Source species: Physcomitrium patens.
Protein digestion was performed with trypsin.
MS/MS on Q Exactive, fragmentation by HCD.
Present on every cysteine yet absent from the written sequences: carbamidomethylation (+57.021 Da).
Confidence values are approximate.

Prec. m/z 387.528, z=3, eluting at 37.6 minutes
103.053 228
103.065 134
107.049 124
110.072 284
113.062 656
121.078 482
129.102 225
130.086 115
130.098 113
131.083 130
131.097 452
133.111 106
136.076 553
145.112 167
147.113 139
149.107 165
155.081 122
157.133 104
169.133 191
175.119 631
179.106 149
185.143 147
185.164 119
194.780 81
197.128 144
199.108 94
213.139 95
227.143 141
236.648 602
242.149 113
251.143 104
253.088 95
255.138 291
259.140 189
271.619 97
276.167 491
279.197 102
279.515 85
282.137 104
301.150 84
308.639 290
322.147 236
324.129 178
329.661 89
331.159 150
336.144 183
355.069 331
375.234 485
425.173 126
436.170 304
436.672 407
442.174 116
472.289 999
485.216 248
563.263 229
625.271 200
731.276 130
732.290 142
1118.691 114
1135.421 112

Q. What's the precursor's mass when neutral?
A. It comes to 1159.562 Da, via (m/z − 1.00728) × 3.

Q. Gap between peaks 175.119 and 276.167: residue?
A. For a gap of 101.048, the match is threonine (T), with residue mass 101.048.

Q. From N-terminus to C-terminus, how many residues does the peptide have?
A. 10 residues long.

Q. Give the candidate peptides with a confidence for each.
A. GEHTYTPVTR
Certainty: 0.99
Lower-ranked matches: none found

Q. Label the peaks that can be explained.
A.
110.072	imm. H
136.076	imm. Y
175.119	y1
236.648	y4^2
259.140	y2-17
276.167	y2
324.129	b3
336.144	b6-18^2
375.234	y3
425.173	b4
472.289	y4

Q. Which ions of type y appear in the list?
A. y1, y2, y3 and y4.